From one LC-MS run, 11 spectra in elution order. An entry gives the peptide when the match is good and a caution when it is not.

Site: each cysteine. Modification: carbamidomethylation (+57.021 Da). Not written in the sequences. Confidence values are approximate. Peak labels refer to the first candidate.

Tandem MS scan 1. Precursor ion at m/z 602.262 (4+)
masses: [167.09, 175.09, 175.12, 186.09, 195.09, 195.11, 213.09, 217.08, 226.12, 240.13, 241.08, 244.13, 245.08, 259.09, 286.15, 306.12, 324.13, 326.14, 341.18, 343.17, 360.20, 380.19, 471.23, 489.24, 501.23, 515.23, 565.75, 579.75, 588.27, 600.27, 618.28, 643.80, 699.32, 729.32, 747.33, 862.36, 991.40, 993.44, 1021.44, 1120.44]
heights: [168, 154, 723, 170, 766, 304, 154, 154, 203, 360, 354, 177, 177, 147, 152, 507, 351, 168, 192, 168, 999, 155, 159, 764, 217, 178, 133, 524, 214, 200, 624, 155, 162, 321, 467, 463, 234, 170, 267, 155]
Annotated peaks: none made
Sequence: unidentified

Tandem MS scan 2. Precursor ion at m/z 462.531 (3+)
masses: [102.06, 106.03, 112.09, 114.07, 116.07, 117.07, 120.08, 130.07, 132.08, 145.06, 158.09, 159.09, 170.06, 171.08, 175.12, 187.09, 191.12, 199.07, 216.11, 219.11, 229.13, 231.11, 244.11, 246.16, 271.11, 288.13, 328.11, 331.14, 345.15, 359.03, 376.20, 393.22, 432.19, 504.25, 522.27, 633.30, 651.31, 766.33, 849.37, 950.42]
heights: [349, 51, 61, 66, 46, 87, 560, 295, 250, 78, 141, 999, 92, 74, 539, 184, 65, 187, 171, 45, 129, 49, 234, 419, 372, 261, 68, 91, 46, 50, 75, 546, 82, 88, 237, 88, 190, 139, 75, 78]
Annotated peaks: none made
Sequence: no reliable match

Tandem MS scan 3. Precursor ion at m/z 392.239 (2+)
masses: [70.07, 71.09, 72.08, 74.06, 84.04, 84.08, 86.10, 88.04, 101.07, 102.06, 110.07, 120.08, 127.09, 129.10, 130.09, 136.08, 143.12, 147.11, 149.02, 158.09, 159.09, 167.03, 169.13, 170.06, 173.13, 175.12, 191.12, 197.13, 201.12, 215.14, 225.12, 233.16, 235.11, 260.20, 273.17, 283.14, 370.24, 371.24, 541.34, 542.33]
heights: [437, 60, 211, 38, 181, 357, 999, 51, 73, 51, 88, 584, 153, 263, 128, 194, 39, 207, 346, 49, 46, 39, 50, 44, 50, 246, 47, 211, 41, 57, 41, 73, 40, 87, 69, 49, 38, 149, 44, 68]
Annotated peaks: none made
Sequence: no reliable match

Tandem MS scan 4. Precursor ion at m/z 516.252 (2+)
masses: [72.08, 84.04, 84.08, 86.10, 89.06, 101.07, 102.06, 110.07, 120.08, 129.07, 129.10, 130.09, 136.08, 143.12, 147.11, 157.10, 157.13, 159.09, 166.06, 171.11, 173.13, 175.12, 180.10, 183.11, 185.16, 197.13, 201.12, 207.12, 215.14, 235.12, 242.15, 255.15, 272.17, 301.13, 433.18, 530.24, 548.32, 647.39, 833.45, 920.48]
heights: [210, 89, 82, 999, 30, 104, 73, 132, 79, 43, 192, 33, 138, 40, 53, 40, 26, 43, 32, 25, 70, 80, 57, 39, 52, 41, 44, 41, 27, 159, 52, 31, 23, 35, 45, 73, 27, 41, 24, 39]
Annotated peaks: none made
Sequence: unidentified

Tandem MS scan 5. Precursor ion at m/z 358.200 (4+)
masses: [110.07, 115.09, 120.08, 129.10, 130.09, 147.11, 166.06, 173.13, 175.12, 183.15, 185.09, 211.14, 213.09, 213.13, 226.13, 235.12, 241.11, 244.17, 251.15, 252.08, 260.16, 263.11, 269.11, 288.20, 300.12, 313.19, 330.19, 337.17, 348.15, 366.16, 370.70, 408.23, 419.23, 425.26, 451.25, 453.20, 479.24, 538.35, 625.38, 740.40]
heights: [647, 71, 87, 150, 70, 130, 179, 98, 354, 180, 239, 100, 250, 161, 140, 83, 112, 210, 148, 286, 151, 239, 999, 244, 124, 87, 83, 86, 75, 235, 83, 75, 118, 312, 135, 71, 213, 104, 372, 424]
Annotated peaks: none made
Sequence: not identified
Part of the spectrum fits: MHPLLPDSLHLR, charge 4, m/z 357.95; its peaks: y1+ 175.12, b2+ 269.11, y2+ 288.20, b3+ 366.16, y3+ 425.26, b4+ 479.24, y4+ 538.35, y5+ 625.38, y6+ 740.40

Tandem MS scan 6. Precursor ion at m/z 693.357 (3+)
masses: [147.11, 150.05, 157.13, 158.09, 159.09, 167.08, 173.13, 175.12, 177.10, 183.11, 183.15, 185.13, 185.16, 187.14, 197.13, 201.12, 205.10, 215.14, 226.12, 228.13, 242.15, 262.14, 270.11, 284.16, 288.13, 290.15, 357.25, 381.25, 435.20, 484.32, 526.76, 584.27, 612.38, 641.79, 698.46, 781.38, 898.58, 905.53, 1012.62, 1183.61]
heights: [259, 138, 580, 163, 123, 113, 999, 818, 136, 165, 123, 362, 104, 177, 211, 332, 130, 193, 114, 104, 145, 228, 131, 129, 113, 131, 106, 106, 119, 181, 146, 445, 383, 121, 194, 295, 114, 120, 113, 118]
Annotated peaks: none made
Sequence: unidentified

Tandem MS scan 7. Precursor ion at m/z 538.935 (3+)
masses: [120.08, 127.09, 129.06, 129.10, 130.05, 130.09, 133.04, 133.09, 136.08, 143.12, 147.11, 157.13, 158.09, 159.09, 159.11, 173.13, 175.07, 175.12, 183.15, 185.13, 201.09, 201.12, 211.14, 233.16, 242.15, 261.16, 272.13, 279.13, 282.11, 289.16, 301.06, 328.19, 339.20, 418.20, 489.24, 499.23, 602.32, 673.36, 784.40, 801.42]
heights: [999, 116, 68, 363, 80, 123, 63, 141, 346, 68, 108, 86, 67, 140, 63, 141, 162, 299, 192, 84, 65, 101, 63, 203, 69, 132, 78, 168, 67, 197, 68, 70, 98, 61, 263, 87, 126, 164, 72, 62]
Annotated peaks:
m/z 175.12: y1+ +R
m/z 289.16: y2+ +N
m/z 418.20: y3+ +E
m/z 489.24: y4+ +A
m/z 602.32: y5+ +I
m/z 673.36: y6+ +A
m/z 801.42: y7+ +Q
m/z 158.09: y1-NH3+
m/z 272.13: y2-NH3+
m/z 784.40: y7-NH3+
m/z 282.11: b3-H2O+
m/z 175.07: a2+
m/z 339.20: internal PIQ
m/z 499.23: internal PIQC
m/z 133.04: Imm-C(cam)
Sequence: DSPIQCIQAIAENR (0.99)

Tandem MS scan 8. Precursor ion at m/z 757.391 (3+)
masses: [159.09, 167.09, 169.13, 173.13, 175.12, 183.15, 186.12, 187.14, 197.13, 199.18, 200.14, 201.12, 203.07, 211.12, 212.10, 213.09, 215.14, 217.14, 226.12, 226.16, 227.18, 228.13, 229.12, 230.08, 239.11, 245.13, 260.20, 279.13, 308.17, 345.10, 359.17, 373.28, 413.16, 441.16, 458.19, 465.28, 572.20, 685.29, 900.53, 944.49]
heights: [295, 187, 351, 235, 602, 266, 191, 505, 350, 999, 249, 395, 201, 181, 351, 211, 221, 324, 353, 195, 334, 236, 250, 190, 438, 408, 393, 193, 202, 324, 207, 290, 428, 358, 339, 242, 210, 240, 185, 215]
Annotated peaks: none made
Sequence: unassigned

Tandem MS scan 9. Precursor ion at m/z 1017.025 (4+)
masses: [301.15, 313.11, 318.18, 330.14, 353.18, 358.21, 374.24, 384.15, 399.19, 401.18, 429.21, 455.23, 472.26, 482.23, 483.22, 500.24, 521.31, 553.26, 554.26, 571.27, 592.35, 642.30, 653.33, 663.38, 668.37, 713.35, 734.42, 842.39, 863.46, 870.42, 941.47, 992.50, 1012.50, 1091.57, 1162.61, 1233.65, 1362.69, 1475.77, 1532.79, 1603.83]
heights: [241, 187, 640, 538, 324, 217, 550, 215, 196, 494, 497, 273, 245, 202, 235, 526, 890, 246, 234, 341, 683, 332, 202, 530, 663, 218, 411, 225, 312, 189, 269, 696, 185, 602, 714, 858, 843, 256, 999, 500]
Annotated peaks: none made
Sequence: none found

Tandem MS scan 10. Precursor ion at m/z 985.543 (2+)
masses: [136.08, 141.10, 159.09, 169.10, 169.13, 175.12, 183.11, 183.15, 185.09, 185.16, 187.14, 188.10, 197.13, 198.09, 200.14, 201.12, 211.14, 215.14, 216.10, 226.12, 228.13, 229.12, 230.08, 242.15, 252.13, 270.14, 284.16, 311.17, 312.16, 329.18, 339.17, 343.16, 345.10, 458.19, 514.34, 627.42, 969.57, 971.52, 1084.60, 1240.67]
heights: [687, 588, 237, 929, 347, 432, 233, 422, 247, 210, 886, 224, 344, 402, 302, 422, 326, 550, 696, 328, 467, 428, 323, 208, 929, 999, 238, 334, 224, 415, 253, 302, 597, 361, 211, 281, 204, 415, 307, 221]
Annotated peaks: none made
Sequence: no confident match

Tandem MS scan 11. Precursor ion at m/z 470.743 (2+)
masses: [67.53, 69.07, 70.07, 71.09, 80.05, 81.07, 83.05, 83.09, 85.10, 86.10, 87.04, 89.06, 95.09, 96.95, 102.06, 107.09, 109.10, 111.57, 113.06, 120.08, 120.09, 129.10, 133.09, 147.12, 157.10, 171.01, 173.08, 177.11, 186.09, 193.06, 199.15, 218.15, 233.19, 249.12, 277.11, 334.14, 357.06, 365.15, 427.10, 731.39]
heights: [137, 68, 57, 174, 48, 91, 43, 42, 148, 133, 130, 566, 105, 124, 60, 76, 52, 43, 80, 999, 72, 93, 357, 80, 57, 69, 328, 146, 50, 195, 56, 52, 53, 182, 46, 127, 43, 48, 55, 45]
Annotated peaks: none made
Sequence: none found

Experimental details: The protease used was trypsin. Spectra were acquired by HCD fragmentation.